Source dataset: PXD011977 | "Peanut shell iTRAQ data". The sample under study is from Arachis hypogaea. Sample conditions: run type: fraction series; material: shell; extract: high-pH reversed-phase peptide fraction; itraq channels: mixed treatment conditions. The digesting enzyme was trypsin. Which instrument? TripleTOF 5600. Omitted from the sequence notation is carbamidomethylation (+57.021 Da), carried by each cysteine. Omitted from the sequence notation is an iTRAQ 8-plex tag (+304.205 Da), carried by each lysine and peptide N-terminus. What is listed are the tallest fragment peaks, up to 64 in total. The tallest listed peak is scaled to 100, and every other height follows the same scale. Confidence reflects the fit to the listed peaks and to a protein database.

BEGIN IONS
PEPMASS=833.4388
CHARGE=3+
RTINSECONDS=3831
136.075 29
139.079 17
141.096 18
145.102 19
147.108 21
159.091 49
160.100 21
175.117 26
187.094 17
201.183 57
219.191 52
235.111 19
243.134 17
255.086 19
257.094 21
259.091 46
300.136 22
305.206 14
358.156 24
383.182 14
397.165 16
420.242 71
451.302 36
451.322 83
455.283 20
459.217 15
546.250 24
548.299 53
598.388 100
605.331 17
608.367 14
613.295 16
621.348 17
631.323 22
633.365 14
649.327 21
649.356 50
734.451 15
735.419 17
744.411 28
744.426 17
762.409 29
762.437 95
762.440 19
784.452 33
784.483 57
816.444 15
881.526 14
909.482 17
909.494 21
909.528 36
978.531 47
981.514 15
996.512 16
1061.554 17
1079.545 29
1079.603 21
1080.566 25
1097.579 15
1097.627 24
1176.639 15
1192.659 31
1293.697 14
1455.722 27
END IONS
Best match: DQTLFSTIEDFLWFK
Reliability: 99%
Also possible: nothing close
Formula: C105[13C]14H176N24[15N]2O32; Monoisotopic mass: 2497.3354 Da; Precursor mass error: -16.3 ppm; Explained intensity: 42%
Assignments:
imm. W: 159.091
internal IE: 243.134
b1: 420.242
y1: 451.322
b2: 548.299
y2: 598.388
a3: 621.348
b3-H2O: 631.323
b3: 649.356
b4-H2O: 744.426
b4: 762.437
y3: 784.452
b5: 909.494
b6-H2O: 978.531
b6: 996.512
b7-NH3: 1080.566
b7: 1097.579
b8-H2O: 1192.659